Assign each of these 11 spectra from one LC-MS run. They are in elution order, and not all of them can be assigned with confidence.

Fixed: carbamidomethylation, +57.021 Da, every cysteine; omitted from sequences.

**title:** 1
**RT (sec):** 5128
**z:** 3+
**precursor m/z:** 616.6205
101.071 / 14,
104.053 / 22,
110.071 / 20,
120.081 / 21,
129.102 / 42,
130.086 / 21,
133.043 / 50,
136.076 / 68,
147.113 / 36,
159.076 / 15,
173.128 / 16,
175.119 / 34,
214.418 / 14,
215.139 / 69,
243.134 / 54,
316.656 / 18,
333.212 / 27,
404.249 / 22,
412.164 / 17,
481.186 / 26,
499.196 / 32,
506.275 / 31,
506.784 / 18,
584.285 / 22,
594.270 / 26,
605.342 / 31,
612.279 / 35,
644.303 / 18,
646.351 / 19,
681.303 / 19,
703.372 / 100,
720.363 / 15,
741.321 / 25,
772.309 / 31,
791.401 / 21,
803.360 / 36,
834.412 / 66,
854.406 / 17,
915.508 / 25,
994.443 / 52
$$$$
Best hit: IEPPGCSLCMGNQASVK (confidence 99%)
Mods: only the fixed ones
Molecular formula: C75H126N22O26S3
Precursor error: +1.1 ppm
Ions assigned:
101.071: Q immonium
104.053: M immonium
129.102: y1-H2O
130.086: y1-NH3
133.043: C(cam) immonium
147.113: y1
159.076: int. AS
215.139: a2
243.134: b2
333.212: y3
404.249: y4
412.164: int. PPGC
499.196: int. PPGCS
612.279: int. PPGCSL
646.351: y6
703.372: y7
741.321: b7
803.360: y15^2
834.412: y8
854.406: b8
994.443: y9

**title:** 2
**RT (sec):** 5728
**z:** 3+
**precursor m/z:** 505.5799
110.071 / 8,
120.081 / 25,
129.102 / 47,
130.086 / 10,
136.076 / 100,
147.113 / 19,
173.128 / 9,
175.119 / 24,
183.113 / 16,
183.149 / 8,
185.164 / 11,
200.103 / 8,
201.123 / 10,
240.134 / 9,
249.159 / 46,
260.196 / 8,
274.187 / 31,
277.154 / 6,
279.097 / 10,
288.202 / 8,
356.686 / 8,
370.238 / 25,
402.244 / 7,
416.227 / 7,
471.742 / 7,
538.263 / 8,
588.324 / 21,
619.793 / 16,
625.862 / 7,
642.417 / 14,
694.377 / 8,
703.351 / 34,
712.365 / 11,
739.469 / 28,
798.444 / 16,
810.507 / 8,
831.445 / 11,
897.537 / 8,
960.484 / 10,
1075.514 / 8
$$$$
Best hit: YIYDEKDWNIR (confidence 99%)
Mods: none
Molecular formula: C70H99N17O21
Precursor error: -1.5 ppm
Ions assigned:
136.076: Y immonium
175.119: y1
249.159: a2
277.154: b2
279.097: int. YD
288.202: y2
402.244: y3
416.227: y6^2
471.742: y7-H2O^2
538.263: y8^2
588.324: y4
619.793: y9^2
703.351: y5
831.445: y6
960.484: y7
1075.514: y8

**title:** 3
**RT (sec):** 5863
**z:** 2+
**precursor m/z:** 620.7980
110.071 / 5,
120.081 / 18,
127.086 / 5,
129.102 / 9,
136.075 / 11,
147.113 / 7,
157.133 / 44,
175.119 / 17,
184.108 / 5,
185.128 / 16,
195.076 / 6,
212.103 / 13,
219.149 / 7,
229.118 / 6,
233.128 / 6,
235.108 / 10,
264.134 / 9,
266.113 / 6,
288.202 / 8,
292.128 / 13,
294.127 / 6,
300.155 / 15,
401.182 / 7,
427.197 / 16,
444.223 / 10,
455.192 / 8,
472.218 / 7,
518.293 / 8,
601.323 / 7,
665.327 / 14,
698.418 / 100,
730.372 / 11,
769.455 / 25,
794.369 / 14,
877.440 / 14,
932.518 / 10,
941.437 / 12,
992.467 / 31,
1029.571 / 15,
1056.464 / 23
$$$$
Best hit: ALDFEM[+15.9949]TELR (confidence 99%)
Mods: oxidation on M6
Molecular formula: C53H85N13O19S
Precursor error: +0.7 ppm
Ions assigned:
120.081: F immonium
157.133: a2
175.119: y1
185.128: b2
288.202: y2
300.155: b3
518.293: y4
665.327: y5
730.372: y6-CH4SO
794.369: y6
877.440: y7-CH4SO
941.437: y7
992.467: y8-CH4SO
1056.464: y8

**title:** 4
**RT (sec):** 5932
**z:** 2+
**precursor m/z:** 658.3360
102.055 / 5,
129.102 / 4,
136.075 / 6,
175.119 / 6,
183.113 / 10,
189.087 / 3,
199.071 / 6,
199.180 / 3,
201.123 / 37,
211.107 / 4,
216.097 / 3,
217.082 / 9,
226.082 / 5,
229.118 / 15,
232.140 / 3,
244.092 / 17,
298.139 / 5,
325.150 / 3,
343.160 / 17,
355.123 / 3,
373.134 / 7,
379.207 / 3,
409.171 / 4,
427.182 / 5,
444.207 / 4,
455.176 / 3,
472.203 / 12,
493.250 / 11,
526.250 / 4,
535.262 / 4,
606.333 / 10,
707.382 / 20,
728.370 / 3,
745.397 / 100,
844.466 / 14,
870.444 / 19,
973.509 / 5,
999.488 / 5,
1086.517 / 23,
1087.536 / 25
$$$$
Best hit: VENEVPLSSWR (confidence 99%)
Mods: none
Molecular formula: C58H90N16O19
Precursor error: +0.5 ppm
Ions assigned:
102.055: E immonium
175.119: y1
201.123: a2
211.107: b2-H2O
216.097: int. EN-CO
226.082: int. EN-H2O
229.118: b2
244.092: int. EN
325.150: b3-H2O
343.160: b3
355.123: int. ENE-H2O
373.134: int. ENE
444.207: a4
455.176: b4-NH3
472.203: b4
535.262: y4
728.370: y6-NH3
745.397: y6
844.466: y7
973.509: y8

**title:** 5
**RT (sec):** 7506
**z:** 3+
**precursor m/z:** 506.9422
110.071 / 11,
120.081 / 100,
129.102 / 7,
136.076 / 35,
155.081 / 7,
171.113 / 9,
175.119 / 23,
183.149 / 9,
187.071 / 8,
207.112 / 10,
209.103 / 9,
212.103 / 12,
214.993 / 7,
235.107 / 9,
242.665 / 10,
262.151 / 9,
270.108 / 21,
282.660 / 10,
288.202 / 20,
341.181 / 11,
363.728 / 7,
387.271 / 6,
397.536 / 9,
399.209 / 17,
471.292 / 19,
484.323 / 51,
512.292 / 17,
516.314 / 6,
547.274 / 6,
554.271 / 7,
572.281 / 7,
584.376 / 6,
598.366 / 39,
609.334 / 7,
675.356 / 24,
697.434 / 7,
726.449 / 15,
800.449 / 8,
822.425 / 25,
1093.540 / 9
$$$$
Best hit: YAVCLGSAVNPVLR (confidence 99%)
Mods: only the fixed ones
Molecular formula: C67H111N19O19S
Precursor error: +1.5 ppm
Ions assigned:
136.076: Y immonium
175.119: y1
207.112: a2
235.107: b2
242.665: y4^2
288.202: y2
387.271: y3
484.323: y4
598.366: y5
697.434: y6

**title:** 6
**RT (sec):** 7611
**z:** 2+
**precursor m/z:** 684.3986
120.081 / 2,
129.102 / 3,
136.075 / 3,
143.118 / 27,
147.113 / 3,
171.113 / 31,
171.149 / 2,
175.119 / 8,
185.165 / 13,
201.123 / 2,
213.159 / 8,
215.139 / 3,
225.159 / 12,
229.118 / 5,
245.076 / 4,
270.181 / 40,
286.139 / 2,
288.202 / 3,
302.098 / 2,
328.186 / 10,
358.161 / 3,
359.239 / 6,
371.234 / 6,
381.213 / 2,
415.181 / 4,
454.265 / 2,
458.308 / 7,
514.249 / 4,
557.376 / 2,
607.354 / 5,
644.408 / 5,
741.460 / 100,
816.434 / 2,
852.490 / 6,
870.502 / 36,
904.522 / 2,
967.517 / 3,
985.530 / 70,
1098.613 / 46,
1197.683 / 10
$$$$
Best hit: GIVLDEPSVVAIR (confidence 99%)
Mods: none
Molecular formula: C61H106N16O19
Precursor error: +0.5 ppm
Ions assigned:
143.118: a2
171.113: b2
175.119: y1
185.165: int. IV-CO
201.123: int. LD-CO
213.159: int. IV
229.118: int. LD
245.076: int. DE
270.181: b3
288.202: y2
328.186: int. VLD
358.161: int. LDE
359.239: y3
371.234: y7^2
454.265: int. PSVVA
458.308: y4
557.376: y5
644.408: y6
741.460: y7
852.490: y8-H2O
870.502: y8
967.517: y9-H2O
985.530: y9
1098.613: y10
1197.683: y11

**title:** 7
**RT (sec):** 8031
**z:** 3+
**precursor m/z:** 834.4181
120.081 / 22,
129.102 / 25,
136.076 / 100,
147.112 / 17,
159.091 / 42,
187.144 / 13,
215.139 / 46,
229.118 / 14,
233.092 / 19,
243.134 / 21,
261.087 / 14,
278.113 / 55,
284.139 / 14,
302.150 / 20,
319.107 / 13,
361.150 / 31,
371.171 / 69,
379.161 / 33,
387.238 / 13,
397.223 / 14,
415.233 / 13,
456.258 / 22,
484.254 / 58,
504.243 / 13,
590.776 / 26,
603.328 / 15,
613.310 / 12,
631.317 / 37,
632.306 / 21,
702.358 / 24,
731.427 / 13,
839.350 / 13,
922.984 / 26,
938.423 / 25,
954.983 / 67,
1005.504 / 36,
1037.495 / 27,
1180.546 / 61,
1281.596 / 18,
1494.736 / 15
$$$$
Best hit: YNTITPGFIATEM[+15.9949]TDVLKDEVK (confidence 90%)
Mods: oxidation on M13
Molecular formula: C111H177N25O38S
Precursor error: -3.3 ppm
Ions assigned:
120.081: F immonium
129.102: y1-H2O
136.076: Y immonium
147.112: y1
261.087: b2-NH3
278.113: b2
302.150: int. PGF
361.150: b3-H2O
379.161: b3
415.233: int. PGFI
731.427: y6
922.984: y17-CH4SO^2
954.983: y17^2
1005.504: y18^2
1494.736: y13

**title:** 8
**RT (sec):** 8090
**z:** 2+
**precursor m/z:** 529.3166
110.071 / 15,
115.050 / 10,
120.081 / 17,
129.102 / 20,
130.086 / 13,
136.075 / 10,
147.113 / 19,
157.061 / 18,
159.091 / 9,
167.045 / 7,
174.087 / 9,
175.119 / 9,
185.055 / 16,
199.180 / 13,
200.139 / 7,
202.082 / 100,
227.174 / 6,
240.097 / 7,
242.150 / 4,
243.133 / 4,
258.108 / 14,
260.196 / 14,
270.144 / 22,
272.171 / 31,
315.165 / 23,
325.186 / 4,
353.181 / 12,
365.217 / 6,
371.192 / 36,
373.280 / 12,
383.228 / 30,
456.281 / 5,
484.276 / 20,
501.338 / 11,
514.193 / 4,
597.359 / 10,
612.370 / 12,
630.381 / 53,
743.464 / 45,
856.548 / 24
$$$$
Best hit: SNLIEQLIK (confidence 50%); SNLLEQLIK (confidence 50%)
Ions assigned under the best match:
129.102: y1-H2O
130.086: y1-NH3
147.113: y1
174.087: a2
185.055: b2-NH3
199.180: int. LI-CO
202.082: b2
227.174: int. LI
240.097: int. EQ-H2O
242.150: int. QL
243.133: int. IE
258.108: int. EQ
260.196: y2
315.165: b3
353.181: int. IEQ-H2O
371.192: int. IEQ
373.280: y3
484.276: int. LIEQ
501.338: y4
612.370: y5-H2O
630.381: y5
743.464: y6
856.548: y7

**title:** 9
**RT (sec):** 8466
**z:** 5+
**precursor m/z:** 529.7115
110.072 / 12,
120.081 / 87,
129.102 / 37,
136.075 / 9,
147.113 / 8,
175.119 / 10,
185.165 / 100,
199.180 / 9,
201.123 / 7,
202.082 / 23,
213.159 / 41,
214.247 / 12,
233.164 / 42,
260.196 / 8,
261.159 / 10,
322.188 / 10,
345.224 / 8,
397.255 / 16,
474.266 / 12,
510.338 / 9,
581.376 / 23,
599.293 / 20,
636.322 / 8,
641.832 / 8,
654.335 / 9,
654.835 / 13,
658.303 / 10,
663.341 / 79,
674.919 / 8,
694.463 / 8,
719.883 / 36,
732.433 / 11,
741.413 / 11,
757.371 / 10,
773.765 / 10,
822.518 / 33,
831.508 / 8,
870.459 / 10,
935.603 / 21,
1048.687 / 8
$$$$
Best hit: IVIVDEKGEVVDGDKLIGALAIHLK (confidence 99%)
Mods: none
Molecular formula: C120H206N30O36
Precursor error: +0.0 ppm
Ions assigned:
110.072: H immonium
129.102: y1-H2O
147.113: y1
185.165: a2
213.159: b2
260.196: y2
322.188: int. AIH
397.255: y3
510.338: y4
581.376: y5
674.919: y13^2
694.463: y6
732.433: y14^2
773.765: y22^3
822.518: y8
831.508: y16^2
935.603: y9
1048.687: y10

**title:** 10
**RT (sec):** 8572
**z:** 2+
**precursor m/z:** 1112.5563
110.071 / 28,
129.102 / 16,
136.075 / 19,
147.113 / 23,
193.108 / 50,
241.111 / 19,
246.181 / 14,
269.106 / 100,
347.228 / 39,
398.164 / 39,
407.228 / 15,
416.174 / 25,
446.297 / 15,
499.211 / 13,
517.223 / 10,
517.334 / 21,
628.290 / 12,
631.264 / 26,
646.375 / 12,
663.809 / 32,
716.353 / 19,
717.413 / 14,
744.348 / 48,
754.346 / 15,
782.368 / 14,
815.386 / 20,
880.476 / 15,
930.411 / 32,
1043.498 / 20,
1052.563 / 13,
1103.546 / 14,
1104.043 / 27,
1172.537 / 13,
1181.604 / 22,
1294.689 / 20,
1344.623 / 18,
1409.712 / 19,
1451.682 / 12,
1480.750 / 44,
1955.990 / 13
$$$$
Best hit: HMFTNLADIETAYAEAVTVK (confidence 99%)
Mods: none
Molecular formula: C99H154N24O32S
Precursor error: +4.4 ppm
Ions assigned:
110.071: H immonium
129.102: y1-H2O
136.075: Y immonium
147.113: y1
241.111: a2
246.181: y2
269.106: b2
347.228: y3
398.164: b3-H2O
416.174: b3
446.297: y4
499.211: b4-H2O
517.223: b4
517.334: y5
628.290: b11-H2O^2
631.264: b5
646.375: y6
663.809: b12-H2O^2
716.353: a6
717.413: y7
744.348: b6
754.346: b13^2
815.386: b7
880.476: y8
930.411: b8
1043.498: b9
1052.563: y10
1103.546: precursor-H2O^2
1104.043: precursor-NH3^2
1172.537: b10
1181.604: y11
1294.689: y12
1344.623: b12
1409.712: y13
1480.750: y14
1955.990: y18

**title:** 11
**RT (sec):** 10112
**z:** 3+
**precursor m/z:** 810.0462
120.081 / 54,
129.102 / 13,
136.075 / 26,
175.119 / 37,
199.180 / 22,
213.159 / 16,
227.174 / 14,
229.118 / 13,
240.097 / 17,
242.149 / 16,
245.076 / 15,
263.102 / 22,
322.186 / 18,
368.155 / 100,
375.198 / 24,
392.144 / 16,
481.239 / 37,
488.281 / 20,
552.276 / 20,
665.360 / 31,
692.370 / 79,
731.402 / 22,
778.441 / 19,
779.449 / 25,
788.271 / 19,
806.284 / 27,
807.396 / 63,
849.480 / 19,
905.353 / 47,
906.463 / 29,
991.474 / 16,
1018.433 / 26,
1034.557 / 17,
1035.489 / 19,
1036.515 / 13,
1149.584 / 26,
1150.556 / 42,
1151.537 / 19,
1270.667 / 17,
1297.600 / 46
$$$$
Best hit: EAM[+15.9949]EEEAVLIFDEVDGFLAER (confidence 99%)
Mods: oxidation on M3
Molecular formula: C106H162N24O39S
Precursor error: +0.7 ppm
Ions assigned:
120.081: F immonium
175.119: y1
199.180: int. LI-CO
213.159: int. VL
227.174: int. LI
229.118: int. EV
245.076: int. DE
263.102: int. FD
375.198: y3
392.144: int. FDE
488.281: y4
692.370: y6
788.271: b7-H2O
806.284: b7
807.396: y7
905.353: b8
906.463: y8
1018.433: b9
1297.600: y11

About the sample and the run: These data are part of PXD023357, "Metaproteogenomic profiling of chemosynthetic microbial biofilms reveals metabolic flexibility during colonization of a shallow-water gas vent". Recorded for this sample: organism: microbial mat metagenome (Epsilon- and Gammaproteobacteria); material: filamentous microbial biofilm; setting: shallow-water marine gas vent, about 3 m depth; extract: total protein, Laemmli buffer and urea, in-gel trypsin digest; method: label-free nanoLC-MS/MS, C18, Q Exactive HF, data-dependent acquisition. The digest was prepared with trypsin.